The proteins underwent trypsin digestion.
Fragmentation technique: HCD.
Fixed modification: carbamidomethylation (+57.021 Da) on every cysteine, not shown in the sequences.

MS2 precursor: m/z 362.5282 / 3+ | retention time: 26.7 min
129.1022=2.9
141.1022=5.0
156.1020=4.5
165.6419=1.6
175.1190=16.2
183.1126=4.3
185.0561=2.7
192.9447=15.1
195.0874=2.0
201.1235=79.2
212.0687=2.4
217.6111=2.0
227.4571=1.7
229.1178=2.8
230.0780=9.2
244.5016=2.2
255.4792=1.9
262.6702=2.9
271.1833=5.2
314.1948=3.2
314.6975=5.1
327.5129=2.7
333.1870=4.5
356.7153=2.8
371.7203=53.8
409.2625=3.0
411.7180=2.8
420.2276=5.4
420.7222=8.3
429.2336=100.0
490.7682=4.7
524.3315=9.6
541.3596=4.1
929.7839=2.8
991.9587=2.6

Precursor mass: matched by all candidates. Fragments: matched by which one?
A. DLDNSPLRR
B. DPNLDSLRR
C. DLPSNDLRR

Candidate A. Series b and y, matched ions: 7 for A, 1 for B and 3 for C.

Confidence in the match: very high, 99%
Fragment matches: 175.1190 = y1 | 201.1235 = a2 | 229.1178 = b2 | 230.0780 = int DN | 262.6702 = y4-NH3 2+ | 271.1833 = y4 2+ | 314.1948 = y2-NH3 | 314.6975 = y5 2+ | 371.7203 = y6 2+ | 420.2276 = y7-H2O 2+ | 420.7222 = y7-NH3 2+ | 429.2336 = y7 2+ | 524.3315 = y4-NH3 | 541.3596 = y4